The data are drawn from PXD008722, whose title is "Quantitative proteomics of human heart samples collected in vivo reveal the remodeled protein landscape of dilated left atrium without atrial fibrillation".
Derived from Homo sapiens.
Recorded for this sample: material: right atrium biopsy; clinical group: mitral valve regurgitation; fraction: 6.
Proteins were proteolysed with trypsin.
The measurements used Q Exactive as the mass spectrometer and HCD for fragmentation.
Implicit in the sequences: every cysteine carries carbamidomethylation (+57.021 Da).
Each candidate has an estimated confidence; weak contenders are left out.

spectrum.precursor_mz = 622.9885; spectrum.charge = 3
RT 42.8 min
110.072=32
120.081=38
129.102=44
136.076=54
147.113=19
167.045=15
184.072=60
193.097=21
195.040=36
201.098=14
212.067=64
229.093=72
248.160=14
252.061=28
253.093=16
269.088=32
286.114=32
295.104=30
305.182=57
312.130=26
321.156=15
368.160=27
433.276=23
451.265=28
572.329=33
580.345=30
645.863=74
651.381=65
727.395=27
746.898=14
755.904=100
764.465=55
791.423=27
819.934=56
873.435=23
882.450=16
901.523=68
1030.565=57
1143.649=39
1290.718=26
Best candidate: NNGAGYFLEHLAFKGTK (very strong)
Molecular formula: C86H127N23O24 | Calculated mass: 1865.9424 Da | Mass error: +0.7 ppm | Share of listed intensity explained: 81% | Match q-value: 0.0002 | Source protein: Cytochrome b-c1 complex subunit 1, mitochondrial (UQCRC1, P31930) | Organism: Homo sapiens | Stretches of unproven order: none
Peaks accounted for:
147.113 y1
248.160 y2
305.182 y3
433.276 y4
580.345 y5
651.381 y6
764.465 y7
901.523 y8
451.265 y8^2+
1030.565 y9
1143.649 y10
572.329 y10^2+
1290.718 y11
645.863 y11^2+
727.395 y12^2+
755.904 y13^2+
791.423 y14^2+
819.934 y15^2+
229.093 b2
286.114 b3
129.102 y1-18
746.898 y13-18^2+
212.067 b2-17
269.088 b3-17
201.098 a2
368.160 internal GYF
110.072 Imm-H
120.081 Imm-F
136.076 Imm-Y